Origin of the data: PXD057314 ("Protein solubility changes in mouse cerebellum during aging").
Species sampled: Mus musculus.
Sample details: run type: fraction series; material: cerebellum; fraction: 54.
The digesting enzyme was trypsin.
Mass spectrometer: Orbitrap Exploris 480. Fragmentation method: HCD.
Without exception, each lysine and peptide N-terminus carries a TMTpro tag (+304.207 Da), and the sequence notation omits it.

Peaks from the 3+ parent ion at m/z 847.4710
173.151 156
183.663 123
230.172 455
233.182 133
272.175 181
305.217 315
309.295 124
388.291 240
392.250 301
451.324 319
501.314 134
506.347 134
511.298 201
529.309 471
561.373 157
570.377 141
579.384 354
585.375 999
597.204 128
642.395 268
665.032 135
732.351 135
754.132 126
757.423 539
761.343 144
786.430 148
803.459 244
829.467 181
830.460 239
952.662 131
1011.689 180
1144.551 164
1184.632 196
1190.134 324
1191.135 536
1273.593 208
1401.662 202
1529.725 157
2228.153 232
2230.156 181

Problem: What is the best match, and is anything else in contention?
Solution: SHLDEEEEQQKQK (0.99)

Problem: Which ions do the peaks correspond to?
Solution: 305.217 (whole tag), 392.250 (b1), 451.324 (y1), 501.314 (a2), 506.347 (y3(2+)), 511.298 (b2-H2O), 529.309 (b2), 561.373 (y2-H2O), 570.377 (y4(2+)), 579.384 (y2), 642.395 (b3), 757.423 (b4), 1011.689 (y3), 1144.551 (b7), 1273.593 (b8), 1401.662 (b9), 1529.725 (b10)